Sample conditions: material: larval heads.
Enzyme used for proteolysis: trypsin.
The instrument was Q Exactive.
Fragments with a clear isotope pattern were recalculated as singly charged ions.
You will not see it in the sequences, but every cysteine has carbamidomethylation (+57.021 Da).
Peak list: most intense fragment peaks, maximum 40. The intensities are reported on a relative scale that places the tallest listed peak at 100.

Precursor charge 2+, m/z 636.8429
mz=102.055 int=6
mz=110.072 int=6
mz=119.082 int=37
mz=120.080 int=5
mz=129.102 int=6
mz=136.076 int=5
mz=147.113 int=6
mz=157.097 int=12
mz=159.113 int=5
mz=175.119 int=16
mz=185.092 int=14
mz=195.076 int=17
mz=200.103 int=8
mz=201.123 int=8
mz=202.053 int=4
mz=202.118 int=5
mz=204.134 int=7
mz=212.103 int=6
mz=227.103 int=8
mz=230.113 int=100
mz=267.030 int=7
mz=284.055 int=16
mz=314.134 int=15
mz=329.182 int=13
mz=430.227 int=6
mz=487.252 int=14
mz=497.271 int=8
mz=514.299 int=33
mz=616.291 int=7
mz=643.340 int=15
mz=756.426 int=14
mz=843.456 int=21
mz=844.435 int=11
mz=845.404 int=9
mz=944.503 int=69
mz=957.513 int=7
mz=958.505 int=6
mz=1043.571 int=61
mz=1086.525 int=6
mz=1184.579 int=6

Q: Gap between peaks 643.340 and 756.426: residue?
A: The spacing of 113.086 matches leucine or isoleucine (L/I), whose residue mass is 113.084.

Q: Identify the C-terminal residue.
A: R (arginine).

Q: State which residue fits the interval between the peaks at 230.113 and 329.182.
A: Subtraction gives 99.069, which matches the residue mass of valine (V) (99.068).

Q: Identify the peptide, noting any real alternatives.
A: TQVTSLEPIER - 99%

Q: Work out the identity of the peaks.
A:
102.055,E immonium
175.119,y1
201.123,int VT
202.118,a2
212.103,b2-18
227.103,int EP
230.113,b2
329.182,b3
430.227,b4
497.271,y4-17
514.299,y4
643.340,y5
756.426,y6
843.456,y7
944.503,y8
1043.571,y9

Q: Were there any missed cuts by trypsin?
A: None present.

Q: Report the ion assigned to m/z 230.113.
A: m/z 230.113: b2, the first 2 residues (TQ), charge 1+.